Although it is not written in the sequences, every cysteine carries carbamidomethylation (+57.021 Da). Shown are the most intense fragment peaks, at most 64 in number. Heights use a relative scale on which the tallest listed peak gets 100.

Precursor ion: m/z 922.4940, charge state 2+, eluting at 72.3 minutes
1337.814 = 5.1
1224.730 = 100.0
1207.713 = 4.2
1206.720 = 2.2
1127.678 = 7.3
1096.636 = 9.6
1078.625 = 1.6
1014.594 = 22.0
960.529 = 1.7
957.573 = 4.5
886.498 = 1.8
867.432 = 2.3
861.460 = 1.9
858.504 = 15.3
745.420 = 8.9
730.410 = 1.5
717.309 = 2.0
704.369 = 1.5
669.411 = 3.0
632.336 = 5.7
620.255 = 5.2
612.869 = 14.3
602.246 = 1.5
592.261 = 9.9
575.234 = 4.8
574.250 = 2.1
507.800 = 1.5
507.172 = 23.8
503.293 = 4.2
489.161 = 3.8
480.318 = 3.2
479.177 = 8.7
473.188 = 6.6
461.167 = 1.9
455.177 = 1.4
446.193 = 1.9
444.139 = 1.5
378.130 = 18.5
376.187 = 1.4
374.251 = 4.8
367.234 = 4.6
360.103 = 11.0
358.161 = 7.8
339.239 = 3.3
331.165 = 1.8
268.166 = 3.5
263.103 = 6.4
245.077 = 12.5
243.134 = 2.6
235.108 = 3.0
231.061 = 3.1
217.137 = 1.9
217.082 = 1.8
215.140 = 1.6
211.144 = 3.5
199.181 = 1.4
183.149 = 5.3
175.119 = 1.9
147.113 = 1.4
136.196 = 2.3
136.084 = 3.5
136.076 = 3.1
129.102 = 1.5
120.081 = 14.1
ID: FDDELPLGVILEEARK [confident]
Elemental formula: C83H134N20O27
Calculated mass: 1842.9727 Da
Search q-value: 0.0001
From protein: MBL fold metallo-hydrolase (GQ588_04805, A0A857DI53)
Residues: 178-193
Neutral mass: 1842.973 Da
Residues the ladder does not order: F1-D2, A14-R15
Interpreted peaks: 120.081 (immonium F); 129.102 (y1-H2O); 147.113 (y1); 183.149 (LP-CO internal); 211.144 (LP internal); 215.140 (EL-CO internal); 217.082 (DE-CO internal); 231.061 (DD internal); 235.108 (a2); 243.134 (EL internal); 245.077 (DE internal); 263.103 (b2); 268.166 (PLG internal); 358.161 (DEL internal); 360.103 (DDE internal); 367.234 (PLGV internal); 374.251 (y3); 378.130 (b3); 473.188 (DDEL internal); 479.177 (a4); 480.318 (PLGVI internal); 489.161 (b4-H2O); 503.293 (y4); 507.172 (b4); 507.800 (y9++); 592.261 (a5); 602.246 (b5-H2O); 612.869 (y11++); 620.255 (b5); 632.336 (y5); 669.411 (y12++); 717.309 (b6); 745.420 (y6); 858.504 (y7); 957.573 (y8); 1014.594 (y9); 1127.678 (y10); 1206.720 (y11-H2O); 1207.713 (y11-NH3); 1224.730 (y11); 1337.814 (y12)

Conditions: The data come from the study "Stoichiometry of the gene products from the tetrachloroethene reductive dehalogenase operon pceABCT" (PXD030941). The material is from Dehalobacter restrictus. Proteins were digested with trypsin. MS2 spectra: HCD, acquired on Orbitrap Exploris 480.